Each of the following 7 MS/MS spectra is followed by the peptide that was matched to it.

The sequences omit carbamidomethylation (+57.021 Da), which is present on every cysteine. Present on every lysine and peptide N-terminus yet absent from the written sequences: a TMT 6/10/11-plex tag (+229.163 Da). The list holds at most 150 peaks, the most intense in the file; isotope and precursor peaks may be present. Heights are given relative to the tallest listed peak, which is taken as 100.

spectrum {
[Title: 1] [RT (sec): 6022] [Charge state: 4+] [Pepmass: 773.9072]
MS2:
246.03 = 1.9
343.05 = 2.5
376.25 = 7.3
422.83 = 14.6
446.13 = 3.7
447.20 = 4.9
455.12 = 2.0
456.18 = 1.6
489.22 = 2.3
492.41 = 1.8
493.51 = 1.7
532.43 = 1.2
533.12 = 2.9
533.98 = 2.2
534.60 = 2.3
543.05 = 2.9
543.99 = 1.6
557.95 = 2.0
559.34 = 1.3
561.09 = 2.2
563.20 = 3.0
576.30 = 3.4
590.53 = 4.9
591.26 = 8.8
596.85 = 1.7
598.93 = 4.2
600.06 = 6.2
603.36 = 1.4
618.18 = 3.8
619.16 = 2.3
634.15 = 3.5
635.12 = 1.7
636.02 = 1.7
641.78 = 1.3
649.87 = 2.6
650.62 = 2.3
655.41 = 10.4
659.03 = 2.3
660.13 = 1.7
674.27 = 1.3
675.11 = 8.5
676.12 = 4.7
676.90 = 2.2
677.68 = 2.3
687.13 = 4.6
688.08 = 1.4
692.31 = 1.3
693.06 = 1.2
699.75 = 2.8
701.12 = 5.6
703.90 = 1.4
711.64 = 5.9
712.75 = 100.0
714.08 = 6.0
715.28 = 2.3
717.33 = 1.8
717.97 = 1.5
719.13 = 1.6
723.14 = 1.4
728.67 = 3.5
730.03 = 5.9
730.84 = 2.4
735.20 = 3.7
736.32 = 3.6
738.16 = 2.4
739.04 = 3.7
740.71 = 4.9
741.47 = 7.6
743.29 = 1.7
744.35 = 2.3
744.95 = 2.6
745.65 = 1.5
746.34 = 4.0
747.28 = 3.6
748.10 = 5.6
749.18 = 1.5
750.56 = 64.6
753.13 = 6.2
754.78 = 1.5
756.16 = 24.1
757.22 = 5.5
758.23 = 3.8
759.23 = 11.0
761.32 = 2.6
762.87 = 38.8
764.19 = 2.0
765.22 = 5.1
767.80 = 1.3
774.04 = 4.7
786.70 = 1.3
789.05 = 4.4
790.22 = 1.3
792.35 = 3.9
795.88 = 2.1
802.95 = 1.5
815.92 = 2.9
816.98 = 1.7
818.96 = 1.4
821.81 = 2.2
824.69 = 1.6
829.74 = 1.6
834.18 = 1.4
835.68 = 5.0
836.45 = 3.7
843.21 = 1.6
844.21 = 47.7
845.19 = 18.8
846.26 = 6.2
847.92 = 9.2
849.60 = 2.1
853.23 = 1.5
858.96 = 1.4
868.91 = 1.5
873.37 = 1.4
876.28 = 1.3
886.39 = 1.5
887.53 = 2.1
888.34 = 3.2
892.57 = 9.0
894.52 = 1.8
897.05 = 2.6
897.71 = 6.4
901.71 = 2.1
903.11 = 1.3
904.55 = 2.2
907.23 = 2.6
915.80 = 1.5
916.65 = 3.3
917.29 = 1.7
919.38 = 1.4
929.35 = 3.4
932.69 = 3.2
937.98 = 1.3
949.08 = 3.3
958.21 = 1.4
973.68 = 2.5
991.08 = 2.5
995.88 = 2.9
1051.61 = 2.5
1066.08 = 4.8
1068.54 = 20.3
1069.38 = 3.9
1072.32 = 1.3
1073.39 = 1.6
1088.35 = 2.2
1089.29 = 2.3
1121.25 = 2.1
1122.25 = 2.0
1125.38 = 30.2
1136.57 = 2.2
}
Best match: YSNEVQDMILSNAVADRIPIAMSGIR
Confidence in the match: very strong
Alternative assignments: none in contention
Explained intensity: 20%
Order not fixed by the main ion series: Y1-I9, L10-A13, V14-R17, P19-R26
Peak assignments: [(844.21, "y8"), (422.83, "y8^2"), (892.57, "y17^2"), (655.41, "b9^2"), (847.92, "b13^2"), (1068.54, "b17^2"), (1125.38, "b18^2"), (845.19, "y8 iso1")]

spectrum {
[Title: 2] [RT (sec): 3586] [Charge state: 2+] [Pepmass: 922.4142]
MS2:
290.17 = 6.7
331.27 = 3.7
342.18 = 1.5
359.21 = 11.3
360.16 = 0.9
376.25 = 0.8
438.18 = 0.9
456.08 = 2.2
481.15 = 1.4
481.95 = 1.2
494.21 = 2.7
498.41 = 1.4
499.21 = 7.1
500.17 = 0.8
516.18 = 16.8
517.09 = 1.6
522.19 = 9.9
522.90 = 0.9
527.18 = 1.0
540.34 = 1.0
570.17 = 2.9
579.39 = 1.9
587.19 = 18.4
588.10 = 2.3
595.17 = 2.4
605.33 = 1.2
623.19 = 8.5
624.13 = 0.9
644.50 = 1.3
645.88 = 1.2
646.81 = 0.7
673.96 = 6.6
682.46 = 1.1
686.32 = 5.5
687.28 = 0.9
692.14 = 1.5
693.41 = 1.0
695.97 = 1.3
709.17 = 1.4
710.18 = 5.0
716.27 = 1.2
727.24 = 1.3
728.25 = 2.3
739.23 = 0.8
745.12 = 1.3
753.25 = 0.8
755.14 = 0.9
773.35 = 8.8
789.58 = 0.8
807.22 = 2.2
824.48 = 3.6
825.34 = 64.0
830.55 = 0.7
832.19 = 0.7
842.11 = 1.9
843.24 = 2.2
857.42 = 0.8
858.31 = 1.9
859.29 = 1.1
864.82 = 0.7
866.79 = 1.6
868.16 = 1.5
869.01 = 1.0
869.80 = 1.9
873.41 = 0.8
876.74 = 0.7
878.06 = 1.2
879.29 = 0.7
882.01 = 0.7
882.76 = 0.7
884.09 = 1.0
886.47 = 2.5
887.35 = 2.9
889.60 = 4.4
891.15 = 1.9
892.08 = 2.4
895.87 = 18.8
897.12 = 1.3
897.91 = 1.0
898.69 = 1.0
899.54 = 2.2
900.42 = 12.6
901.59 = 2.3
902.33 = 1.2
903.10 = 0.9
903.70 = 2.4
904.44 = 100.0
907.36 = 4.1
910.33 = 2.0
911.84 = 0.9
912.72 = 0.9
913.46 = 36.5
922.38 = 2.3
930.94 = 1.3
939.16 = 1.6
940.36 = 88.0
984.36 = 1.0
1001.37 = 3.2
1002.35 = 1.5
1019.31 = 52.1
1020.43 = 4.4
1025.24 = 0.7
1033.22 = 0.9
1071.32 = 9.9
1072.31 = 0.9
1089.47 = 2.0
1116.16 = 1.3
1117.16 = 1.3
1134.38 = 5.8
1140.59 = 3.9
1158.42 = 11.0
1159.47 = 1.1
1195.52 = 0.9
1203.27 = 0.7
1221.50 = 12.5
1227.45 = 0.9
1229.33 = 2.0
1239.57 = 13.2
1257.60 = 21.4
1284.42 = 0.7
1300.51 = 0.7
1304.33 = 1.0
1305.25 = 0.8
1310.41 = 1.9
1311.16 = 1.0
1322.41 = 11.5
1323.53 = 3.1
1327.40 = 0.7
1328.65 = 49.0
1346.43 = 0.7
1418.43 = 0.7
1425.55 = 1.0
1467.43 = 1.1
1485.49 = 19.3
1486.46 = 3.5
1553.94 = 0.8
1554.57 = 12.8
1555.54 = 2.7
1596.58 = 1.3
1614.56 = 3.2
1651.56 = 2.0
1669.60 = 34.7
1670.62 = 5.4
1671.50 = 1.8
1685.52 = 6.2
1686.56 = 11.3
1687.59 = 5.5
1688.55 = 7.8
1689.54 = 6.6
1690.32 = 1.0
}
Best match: EYTSDDMSVAPEDR
Confidence in the match: very strong
Alternative assignments: none in contention
Explained intensity: 78%
Order not fixed by the main ion series: P11-E12
Peak assignments: [(290.17, "y2"), (516.18, "y4"), (587.19, "y5"), (686.32, "y6"), (773.35, "y7"), (904.44, "y8"), (1019.31, "y9"), (1134.38, "y10"), (1221.50, "y11"), (1322.41, "y12"), (1485.49, "y13"), (359.21, "b1"), (522.19, "b2"), (623.19, "b3"), (710.18, "b4"), (825.34, "b5"), (940.36, "b6"), (1071.32, "b7"), (1158.42, "b8"), (1257.60, "b9"), (1328.65, "b10"), (1554.57, "b12"), (1669.60, "b13"), (499.21, "y4-NH3"), (570.17, "y5-NH3"), (886.47, "y8-H2O"), (887.35, "y8-NH3"), (1001.37, "y9-H2O"), (807.22, "b5-H2O"), (1140.59, "b8-H2O"), (1239.57, "b9-H2O"), (1651.56, "b13-H2O"), (331.27, "a1"), (494.21, "a2"), (595.17, "a3"), (913.46, "p-H2O^2"), (360.16, "b1 iso1"), (500.17, "y4-NH3 iso1"), (517.09, "y4 iso1"), (588.10, "y5 iso1"), (624.13, "b3 iso1"), (687.28, "y6 iso1"), (1002.35, "y9-H2O iso1"), (1020.43, "y9 iso1"), (1072.31, "b7 iso1"), (1159.47, "b8 iso1"), (1323.53, "y12 iso1"), (1486.46, "y13 iso1"), (1555.54, "b12 iso1"), (1670.62, "b13 iso1")]

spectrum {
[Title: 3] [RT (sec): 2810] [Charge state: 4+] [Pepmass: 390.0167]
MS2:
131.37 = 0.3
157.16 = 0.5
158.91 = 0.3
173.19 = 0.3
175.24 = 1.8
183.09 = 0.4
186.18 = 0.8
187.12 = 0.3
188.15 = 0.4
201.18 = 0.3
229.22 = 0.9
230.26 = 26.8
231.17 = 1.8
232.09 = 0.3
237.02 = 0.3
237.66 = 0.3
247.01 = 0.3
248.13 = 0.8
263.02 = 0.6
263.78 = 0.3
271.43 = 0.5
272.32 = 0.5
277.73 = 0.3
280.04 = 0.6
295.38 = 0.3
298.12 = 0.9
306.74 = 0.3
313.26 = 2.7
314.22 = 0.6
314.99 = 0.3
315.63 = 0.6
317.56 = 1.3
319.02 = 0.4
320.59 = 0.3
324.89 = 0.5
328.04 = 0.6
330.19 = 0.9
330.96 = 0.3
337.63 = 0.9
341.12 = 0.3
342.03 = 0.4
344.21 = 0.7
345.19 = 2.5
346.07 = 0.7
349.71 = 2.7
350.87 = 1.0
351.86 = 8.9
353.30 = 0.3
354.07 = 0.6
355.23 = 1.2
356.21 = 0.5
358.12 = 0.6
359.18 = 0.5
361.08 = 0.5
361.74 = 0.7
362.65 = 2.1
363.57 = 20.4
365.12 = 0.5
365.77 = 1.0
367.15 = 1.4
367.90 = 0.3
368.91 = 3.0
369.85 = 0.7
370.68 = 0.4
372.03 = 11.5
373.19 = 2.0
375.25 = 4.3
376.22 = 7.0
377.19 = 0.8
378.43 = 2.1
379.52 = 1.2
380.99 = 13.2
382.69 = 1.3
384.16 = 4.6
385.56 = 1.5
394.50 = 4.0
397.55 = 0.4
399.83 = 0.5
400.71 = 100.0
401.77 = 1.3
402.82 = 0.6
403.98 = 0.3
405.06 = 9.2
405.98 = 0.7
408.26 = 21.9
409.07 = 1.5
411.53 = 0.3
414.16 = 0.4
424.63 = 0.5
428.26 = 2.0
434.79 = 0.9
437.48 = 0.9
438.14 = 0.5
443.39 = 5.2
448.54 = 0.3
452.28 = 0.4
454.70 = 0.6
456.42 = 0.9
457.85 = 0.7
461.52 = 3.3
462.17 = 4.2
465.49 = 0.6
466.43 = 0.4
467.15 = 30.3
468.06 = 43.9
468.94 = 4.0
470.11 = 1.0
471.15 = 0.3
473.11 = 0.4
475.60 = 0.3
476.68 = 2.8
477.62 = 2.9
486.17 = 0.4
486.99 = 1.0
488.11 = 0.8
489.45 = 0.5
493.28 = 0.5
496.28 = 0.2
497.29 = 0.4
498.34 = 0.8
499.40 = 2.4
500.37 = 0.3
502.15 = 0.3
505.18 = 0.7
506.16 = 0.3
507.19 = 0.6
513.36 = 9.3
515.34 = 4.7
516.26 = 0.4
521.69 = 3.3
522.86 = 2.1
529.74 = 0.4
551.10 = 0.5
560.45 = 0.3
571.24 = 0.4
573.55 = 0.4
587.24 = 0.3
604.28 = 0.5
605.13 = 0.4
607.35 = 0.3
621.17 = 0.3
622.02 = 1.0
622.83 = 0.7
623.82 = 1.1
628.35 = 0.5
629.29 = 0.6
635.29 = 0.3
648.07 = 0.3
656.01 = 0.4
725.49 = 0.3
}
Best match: DKIPIRK
Confidence in the match: strong
Alternative assignments: none in contention
Explained intensity: 23%
Order not fixed by the main ion series: P4-I5
Peak assignments: [(376.22, "y1"), (372.03, "y4^2"), (428.26, "y5^2"), (405.06, "y6^3"), (345.19, "b1"), (351.86, "b2^2"), (408.26, "b3^2"), (513.36, "b5^2"), (515.34, "y2-NH3"), (363.57, "y4-NH3^2"), (377.19, "y1 iso1"), (516.26, "y2-NH3 iso1")]

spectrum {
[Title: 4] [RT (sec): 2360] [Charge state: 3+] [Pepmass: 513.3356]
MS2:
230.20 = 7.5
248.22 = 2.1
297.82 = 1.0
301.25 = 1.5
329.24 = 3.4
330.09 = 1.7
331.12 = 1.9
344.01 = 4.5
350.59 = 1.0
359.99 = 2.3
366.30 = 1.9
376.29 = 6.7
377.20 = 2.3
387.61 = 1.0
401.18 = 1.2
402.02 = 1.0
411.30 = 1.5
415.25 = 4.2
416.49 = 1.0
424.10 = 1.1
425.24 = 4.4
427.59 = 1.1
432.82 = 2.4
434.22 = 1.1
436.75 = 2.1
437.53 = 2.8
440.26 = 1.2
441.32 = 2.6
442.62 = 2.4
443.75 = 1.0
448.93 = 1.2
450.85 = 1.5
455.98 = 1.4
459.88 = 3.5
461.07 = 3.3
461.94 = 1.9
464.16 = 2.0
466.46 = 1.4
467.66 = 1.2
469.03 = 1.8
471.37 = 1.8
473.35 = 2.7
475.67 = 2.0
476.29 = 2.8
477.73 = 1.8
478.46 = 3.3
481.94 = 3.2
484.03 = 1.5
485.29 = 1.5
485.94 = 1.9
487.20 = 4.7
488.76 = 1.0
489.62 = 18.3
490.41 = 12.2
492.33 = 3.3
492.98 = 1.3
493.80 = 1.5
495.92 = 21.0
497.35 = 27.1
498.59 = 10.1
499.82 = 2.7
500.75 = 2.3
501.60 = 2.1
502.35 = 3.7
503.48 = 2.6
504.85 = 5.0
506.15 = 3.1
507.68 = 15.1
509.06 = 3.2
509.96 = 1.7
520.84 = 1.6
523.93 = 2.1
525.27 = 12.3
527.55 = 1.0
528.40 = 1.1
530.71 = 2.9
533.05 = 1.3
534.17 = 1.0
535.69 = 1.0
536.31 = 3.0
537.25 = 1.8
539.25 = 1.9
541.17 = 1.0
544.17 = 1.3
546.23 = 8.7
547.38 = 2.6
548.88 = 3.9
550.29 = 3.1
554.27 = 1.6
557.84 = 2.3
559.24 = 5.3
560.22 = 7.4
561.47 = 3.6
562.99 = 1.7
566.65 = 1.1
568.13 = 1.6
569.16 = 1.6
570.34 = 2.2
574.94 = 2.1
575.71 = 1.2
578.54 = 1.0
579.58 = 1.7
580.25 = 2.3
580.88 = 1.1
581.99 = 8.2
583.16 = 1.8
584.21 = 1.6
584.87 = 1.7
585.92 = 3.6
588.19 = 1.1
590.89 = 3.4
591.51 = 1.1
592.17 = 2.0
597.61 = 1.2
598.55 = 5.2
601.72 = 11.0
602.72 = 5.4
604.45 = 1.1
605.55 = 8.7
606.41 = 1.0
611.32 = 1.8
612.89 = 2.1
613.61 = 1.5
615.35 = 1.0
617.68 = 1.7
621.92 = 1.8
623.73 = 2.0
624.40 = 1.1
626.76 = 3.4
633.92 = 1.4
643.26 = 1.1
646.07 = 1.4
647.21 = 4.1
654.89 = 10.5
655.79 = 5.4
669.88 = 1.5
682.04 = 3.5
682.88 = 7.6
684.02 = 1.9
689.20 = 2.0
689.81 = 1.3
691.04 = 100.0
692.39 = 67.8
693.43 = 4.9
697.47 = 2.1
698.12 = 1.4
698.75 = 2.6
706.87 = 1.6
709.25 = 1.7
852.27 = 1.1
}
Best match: VKYEALK
Confidence in the match: strong
Alternative assignments: none in contention
Explained intensity: 12%
Order not fixed by the main ion series: K2-A5
Peak assignments: [(376.29, "y1"), (605.55, "y6^2"), (329.24, "b1"), (525.27, "b5^2"), (581.99, "b6^2"), (489.62, "y2 or b4^2"), (507.68, "p-H2O^3"), (377.20, "y1 iso1")]

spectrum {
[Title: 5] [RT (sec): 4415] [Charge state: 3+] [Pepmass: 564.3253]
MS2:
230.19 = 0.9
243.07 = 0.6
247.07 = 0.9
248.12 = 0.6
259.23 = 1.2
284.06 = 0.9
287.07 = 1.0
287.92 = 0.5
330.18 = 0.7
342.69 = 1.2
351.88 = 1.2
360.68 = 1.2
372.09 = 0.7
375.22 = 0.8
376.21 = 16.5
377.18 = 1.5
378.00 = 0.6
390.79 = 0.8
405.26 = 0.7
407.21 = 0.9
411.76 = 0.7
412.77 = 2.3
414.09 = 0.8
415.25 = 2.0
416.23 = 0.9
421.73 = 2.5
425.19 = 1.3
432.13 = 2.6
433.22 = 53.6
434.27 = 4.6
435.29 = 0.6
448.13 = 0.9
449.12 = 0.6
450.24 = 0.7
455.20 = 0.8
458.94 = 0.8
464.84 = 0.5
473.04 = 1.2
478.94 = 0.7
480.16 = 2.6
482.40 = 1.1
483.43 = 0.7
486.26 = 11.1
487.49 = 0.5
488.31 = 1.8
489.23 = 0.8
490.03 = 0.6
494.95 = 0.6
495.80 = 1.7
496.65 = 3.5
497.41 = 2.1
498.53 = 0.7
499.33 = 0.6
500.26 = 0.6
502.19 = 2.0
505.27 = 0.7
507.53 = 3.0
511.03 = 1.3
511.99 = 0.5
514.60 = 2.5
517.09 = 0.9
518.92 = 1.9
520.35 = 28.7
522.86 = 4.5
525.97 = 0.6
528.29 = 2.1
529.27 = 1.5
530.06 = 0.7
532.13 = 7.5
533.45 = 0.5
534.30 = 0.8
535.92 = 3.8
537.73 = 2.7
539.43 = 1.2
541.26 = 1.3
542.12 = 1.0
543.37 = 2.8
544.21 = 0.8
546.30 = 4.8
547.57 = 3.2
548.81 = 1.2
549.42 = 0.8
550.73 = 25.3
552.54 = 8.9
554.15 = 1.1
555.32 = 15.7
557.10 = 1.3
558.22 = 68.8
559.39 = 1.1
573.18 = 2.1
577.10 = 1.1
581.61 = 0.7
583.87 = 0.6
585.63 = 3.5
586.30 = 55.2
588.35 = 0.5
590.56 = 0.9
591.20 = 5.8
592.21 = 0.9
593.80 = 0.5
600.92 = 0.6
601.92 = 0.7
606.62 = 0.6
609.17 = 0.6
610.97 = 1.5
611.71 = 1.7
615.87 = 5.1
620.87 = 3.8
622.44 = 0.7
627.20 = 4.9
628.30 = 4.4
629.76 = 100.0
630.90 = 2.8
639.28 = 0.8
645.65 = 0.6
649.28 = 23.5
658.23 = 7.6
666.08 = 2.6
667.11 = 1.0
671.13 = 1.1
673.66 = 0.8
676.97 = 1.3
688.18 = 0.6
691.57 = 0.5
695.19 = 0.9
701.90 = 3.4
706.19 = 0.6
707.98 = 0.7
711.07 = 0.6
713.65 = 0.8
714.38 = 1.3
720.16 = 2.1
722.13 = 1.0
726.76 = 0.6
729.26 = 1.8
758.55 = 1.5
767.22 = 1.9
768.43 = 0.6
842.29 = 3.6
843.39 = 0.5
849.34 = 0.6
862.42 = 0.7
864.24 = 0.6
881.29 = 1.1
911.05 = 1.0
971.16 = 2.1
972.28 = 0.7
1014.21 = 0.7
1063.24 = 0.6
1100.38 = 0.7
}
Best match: LDVATLEEASGK
Confidence in the match: very strong
Alternative assignments: none in contention
Explained intensity: 69%
Order not fixed by the main ion series: L1-A4, T5-L6
Peak assignments: [(376.21, "y1"), (433.22, "y2"), (520.35, "y3"), (591.20, "y4"), (532.13, "y8^2"), (842.29, "b6"), (421.73, "b6^2"), (486.26, "b7^2"), (550.73, "b8^2"), (586.30, "b9^2"), (629.76, "b10^2"), (658.23, "b11^2"), (415.25, "y2-H2O"), (412.77, "b6-H2O^2"), (620.87, "b10-H2O^2"), (649.28, "b11-H2O^2"), (558.22, "p-H2O^3"), (377.18, "y1 iso1"), (434.27, "y2 iso1"), (592.21, "y4 iso1"), (843.39, "b6 iso1")]

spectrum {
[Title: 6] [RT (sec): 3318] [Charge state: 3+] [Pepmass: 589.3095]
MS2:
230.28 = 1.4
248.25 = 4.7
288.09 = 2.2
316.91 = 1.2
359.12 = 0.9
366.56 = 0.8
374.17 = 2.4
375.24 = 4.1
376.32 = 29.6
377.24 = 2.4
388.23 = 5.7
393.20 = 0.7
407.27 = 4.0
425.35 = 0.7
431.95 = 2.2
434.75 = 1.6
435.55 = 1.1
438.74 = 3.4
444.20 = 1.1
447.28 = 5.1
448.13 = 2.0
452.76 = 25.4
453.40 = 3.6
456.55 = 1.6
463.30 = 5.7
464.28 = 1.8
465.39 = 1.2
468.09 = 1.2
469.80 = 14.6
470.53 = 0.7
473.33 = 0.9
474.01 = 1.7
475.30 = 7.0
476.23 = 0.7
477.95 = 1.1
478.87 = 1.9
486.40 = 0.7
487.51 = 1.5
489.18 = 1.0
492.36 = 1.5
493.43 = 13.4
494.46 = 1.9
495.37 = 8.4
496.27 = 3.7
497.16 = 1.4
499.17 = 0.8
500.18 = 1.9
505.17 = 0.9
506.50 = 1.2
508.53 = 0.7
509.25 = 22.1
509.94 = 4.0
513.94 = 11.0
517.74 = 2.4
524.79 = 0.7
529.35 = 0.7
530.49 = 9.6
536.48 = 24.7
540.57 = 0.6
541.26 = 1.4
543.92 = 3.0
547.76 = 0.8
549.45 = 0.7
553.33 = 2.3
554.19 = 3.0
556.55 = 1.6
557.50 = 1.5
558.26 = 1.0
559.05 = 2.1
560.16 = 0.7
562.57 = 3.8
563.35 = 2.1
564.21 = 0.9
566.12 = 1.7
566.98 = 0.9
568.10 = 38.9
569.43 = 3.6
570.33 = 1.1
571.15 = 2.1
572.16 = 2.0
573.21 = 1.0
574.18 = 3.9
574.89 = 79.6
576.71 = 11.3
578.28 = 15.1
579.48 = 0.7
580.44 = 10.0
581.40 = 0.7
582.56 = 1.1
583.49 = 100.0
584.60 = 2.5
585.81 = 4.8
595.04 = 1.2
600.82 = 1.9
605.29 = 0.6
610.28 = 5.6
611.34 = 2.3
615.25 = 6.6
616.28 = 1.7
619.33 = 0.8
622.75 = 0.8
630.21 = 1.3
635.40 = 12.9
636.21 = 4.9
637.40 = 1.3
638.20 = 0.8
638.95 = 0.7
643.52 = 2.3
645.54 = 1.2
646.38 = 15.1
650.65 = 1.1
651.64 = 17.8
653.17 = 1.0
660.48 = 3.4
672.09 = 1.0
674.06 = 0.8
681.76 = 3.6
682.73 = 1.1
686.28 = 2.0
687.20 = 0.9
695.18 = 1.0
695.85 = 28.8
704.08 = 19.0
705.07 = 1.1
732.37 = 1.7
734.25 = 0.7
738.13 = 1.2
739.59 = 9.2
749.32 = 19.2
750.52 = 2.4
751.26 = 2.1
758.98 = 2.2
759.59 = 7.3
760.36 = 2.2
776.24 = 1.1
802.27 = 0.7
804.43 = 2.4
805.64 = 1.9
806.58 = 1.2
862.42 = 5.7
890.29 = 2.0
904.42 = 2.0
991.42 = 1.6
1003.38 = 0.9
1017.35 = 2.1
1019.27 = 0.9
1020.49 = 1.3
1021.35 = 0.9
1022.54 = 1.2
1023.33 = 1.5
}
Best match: TFHCEICNVK
Confidence in the match: strong
Alternative assignments: none in contention
Explained intensity: 37%
Order not fixed by the main ion series: T1-H3, C4-E5, C7-N8
Peak assignments: [(376.32, "y1"), (475.30, "y2"), (749.32, "y4"), (862.42, "y5"), (576.71, "y7^2"), (615.25, "b3"), (904.42, "b5"), (452.76, "b5^2"), (1017.35, "b6"), (509.25, "b6^2"), (646.38, "b8^2"), (695.85, "b9^2"), (580.44, "b7-H2O^2"), (583.49, "p-H2O^3"), (377.24, "y1 iso1"), (476.23, "y2 iso1"), (616.28, "b3 iso1"), (750.52, "y4 iso1")]

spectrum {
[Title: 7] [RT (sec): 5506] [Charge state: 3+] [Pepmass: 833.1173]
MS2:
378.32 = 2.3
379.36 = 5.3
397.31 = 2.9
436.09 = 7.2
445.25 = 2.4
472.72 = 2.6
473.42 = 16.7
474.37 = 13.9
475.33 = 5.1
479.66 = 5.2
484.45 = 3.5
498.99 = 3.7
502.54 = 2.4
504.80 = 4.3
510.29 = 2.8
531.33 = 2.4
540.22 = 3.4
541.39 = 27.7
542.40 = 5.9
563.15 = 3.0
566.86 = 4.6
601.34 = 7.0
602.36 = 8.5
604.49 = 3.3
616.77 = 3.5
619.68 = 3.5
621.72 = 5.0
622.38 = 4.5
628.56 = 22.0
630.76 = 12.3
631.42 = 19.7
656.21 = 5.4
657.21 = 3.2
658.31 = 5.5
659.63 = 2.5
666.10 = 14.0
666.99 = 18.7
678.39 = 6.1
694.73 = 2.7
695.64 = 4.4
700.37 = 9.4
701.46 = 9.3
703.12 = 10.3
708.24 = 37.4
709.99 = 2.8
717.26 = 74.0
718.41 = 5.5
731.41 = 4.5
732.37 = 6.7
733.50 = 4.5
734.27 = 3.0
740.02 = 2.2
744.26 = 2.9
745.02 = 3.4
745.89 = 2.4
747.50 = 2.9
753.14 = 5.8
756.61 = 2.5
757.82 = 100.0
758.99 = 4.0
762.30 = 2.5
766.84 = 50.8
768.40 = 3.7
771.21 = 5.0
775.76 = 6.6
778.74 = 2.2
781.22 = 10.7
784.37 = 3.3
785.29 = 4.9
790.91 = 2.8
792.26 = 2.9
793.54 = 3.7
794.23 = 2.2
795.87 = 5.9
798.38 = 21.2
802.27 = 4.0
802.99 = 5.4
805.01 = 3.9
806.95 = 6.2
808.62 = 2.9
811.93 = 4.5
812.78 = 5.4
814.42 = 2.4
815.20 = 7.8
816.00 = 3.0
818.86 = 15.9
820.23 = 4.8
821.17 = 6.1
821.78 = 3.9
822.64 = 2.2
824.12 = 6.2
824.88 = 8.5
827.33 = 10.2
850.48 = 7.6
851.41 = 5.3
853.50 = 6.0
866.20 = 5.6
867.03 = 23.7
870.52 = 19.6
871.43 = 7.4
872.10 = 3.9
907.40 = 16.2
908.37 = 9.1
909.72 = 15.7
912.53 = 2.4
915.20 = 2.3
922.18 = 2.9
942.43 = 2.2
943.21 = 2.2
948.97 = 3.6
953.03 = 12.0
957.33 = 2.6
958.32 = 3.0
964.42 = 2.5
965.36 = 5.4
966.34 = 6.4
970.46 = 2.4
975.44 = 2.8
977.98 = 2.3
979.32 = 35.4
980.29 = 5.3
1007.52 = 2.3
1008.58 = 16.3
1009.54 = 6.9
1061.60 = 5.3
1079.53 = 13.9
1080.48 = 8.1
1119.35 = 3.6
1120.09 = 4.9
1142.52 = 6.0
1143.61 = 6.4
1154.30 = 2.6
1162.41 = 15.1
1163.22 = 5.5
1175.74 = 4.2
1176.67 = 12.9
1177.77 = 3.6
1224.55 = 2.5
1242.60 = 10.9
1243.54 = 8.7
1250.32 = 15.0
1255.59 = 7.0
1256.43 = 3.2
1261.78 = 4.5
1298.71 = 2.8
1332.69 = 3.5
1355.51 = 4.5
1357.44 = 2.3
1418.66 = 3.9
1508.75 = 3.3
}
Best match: SGAGVGVLSGQLYATGGHDGPLVR
Confidence in the match: very strong
Alternative assignments: none in contention
Explained intensity: 24%
Order not fixed by the main ion series: S1-A3, V7-L8, S9-L12, H18-D19, G20-V23
Peak assignments: [(541.39, "y5"), (793.54, "y7"), (850.48, "y8"), (907.40, "y9"), (1008.58, "y10"), (1079.53, "y11"), (1242.60, "y12"), (666.10, "y20^3"), (445.25, "b3"), (601.34, "b5"), (658.31, "b6"), (870.52, "b8"), (628.56, "b12^2"), (824.88, "b16^2"), (979.32, "b19^2"), (1162.41, "b23^2"), (1061.60, "y11-H2O"), (827.33, "p-H2O^3"), (542.40, "y5 iso1"), (851.41, "y8 iso1"), (871.43, "b8 iso1"), (908.37, "y9 iso1"), (1009.54, "y10 iso1"), (1080.48, "y11 iso1"), (1243.54, "y12 iso1")]

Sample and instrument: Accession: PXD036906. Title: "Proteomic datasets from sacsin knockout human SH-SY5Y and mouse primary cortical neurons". Source organism: Mus musculus. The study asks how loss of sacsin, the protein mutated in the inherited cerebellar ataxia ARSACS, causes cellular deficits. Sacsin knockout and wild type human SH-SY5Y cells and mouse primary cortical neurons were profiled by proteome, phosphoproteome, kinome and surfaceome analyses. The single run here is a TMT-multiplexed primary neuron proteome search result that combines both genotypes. The proteins had been digested by trypsin. Peptides were fragmented with CID. Fragment m/z values are accurate only to about 0.5.